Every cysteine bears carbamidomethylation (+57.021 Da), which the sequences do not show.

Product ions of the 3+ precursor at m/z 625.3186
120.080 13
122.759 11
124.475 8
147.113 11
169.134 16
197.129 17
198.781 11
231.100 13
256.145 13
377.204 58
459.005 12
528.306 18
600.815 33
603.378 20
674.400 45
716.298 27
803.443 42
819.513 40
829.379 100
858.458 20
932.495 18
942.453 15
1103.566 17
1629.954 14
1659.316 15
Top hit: MPTQEELLEEALITEK - 99%
PTMs: none; Monoisotopic mass: 1872.9390 Da; Bonds covered: 8 of 15; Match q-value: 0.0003; Measured neutral mass: 1872.934 Da
Labelled peaks: y1 = 147.113 | internal-TE = 231.100 | y3 = 377.204 | y5 = 603.378 | y6 = 674.400 | b6 = 716.298 | y7 = 803.443 | b7 = 829.379 | y8 = 932.495 | b8 = 942.453

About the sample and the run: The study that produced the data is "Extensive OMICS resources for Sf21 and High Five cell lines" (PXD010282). Species in the dataset: Spodoptera frugiperda and Trichoplusia ni. Sample details: strain: High Five; material: cells; extract: tryptic peptides, high pH reversed-phase prefractionated; method: MaxQuant Andromeda peak list, HCD FTMS. Protein cleavage by trypsin. Fragments with a clear isotope pattern were recalculated as singly charged ions.